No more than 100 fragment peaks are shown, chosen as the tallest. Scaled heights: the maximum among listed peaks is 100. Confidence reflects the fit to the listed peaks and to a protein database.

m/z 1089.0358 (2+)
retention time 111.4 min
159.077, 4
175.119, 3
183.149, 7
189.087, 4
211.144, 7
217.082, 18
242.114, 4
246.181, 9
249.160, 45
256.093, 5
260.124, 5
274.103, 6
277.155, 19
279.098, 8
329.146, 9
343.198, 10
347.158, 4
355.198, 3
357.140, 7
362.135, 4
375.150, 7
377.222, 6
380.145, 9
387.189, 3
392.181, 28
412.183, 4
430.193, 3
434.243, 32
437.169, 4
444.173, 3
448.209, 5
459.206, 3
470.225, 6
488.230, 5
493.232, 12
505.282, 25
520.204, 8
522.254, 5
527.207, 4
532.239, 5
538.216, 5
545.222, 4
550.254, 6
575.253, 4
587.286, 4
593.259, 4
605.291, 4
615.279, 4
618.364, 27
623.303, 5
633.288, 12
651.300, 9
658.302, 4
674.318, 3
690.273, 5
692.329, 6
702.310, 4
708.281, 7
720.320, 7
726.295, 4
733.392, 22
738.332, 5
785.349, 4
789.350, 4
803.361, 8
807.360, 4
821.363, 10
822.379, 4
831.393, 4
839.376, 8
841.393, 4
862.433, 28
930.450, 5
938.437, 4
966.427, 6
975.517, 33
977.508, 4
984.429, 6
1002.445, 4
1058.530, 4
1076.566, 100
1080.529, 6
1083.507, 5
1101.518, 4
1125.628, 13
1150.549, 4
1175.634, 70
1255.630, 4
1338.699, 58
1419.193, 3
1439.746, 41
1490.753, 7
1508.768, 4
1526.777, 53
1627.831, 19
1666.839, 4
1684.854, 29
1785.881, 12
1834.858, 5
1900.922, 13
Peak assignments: 246.181 is y2; 377.222 is y3; 434.243 is y4; 505.282 is y5; 618.364 is y6; 733.392 is y7; 862.433 is y8; 975.517 is y9; 1076.566 is y10; 1175.634 is y11; 1338.699 is y12; 1439.746 is y13; 1526.777 is y14; 1627.831 is y15; 1684.854 is y16; 1785.881 is y17; 1900.922 is y18; 277.155 is b2; 392.181 is b3; 493.232 is b4; 550.254 is b5; 651.300 is b6; 738.332 is b7; 839.376 is b8; 1002.445 is b9; 1101.518 is b10; 1508.768 is y14-H2O; 1666.839 is y16-H2O; 532.239 is b5-H2O; 633.288 is b6-H2O; 720.320 is b7-H2O; 821.363 is b8-H2O; 984.429 is b9-H2O; 1083.507 is b10-H2O; 249.160 is a2; 522.254 is a5; 623.303 is a6; 1080.529 is prec-NH3++; 159.077 is internal TG; 189.087 is internal TS; 217.082 is internal DT; 242.114 is internal TGT-H2O; 256.093 is internal DTG-H2O; 260.124 is internal TGT; 274.103 is internal DTG; 279.098 is internal YD; 347.158 is internal TGTS; 362.135 is internal YDT-H2O; 375.150 is internal DTGT; 380.145 is internal YDT; 437.169 is internal YDTG; 459.206 is internal TLED
Likeliest peptide: LYDTGTSTYVTLEDLAGMVK [0.99]
Modified residues: none
Molecular formula: C96H153N21O34S
Monoisotopic mass: 2176.0610 Da
Matched intensity: 79%
Bonds covered: 17 of 19
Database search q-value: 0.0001
Protein: Polyhydroxyalkanoate synthesis repressor PhaR (phaR, A0ABX6EFH4)
Protein positions: 18-37
Order not fixed by the main ion series: L1-Y2, V19-K20

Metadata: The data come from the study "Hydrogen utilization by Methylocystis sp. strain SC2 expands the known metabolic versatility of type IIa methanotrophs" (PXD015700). Taxon: Methylocystis hydrogenophila. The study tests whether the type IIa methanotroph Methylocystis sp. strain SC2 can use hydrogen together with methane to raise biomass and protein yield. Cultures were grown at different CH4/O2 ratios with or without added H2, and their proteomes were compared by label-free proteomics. Recorded for this sample: strain: SC2; material: cells. Protein digestion was performed with trypsin. The spectra were recorded on Q Exactive.